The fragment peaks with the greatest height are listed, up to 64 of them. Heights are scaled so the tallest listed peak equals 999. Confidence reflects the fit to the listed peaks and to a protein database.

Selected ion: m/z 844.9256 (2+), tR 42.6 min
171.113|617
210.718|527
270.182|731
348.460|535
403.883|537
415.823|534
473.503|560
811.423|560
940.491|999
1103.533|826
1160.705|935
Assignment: LGVANMYFGFLEEAK (confidence 90%)
Calculated mass: 1687.8280 Da
Mass error: +5.1 ppm
Intensity explained: 43%
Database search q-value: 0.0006
Order taken from the database: L1-G2, A4-M6, F8-K15
Peak labels: y8 at 940.491, y9 at 1103.533, b2 at 171.113, b3 at 270.182

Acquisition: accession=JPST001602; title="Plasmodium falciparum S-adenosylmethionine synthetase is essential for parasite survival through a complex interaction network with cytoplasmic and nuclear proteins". Sample details: organism: Plasmodium falciparum; strain: NF54; extract: streptavidin pull-down of biotinylated proteins; method: nanoLC-MS/MS Orbitrap Exploris 480 DDA positive mode. The protein sample was treated with trypsin for digestion. The data were collected using HCD fragmentation.